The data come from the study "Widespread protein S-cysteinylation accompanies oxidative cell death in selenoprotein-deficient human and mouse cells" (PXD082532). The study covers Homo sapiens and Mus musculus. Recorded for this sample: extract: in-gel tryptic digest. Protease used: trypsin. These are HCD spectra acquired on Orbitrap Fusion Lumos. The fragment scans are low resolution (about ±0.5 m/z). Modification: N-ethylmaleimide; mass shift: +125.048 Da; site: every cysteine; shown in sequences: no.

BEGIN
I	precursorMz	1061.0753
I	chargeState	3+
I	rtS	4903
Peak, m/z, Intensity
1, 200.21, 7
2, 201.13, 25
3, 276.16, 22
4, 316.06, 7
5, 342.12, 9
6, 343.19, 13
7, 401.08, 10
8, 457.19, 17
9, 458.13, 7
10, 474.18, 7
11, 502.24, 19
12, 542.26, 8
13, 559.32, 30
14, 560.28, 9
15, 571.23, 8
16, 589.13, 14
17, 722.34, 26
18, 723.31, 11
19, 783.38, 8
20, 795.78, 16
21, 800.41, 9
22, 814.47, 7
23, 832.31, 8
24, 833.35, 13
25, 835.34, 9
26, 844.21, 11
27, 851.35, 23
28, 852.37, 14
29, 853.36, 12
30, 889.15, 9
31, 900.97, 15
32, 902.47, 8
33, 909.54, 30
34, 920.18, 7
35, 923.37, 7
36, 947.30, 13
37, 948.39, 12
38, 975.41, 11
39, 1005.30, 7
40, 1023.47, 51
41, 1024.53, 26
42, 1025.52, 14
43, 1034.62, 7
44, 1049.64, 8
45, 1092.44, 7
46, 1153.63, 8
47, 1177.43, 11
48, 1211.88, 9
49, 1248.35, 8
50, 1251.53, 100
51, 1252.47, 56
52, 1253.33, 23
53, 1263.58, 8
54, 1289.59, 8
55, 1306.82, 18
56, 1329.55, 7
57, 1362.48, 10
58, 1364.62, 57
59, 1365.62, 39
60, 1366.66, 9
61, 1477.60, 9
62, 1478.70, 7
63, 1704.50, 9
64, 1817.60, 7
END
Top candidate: DKDDDGGEDDDANCNLICGDEYGPETR, high, 99%
Mods: only the fixed ones
Calculated monoisotopic mass: 3180.2044 Da
Mass error: -0.1 ppm
Bond coverage: 16 of 26
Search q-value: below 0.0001
Observed mass: 3180.204 Da
Peak assignments: 276.16: y2+, 342.12: b3-NH3+, 457.19: b4-NH3+, 458.13: b4-NH3+ iso1, 474.18: b4+, 502.24: y4+, 542.26: y5-NH3+, 559.32: y5+, 560.28: y5+ iso1, 571.23: b5-H2O+, 589.13: b5+ or b11++, 722.34: y6+, 723.31: y6+ iso1, 795.78: b14++, 832.31: b8+, 833.35: y7-H2O+, 844.21: b15-NH3++ or b15-H2O++, 851.35: y7+, 852.37: y7+ iso1, 909.54: b16++, 947.30: b9+, 1005.30: y9-H2O+, 1023.47: y9+, 1024.53: y9+ iso1, 1177.43: b11+, 1248.35: b12+, 1251.53: y10+, 1252.47: y10+ iso1, 1362.48: b13+, 1364.62: y11+, 1365.62: y11+ iso1, 1477.60: y12+, 1478.70: y12+ iso1, 1704.50: b15+, 1817.60: b16+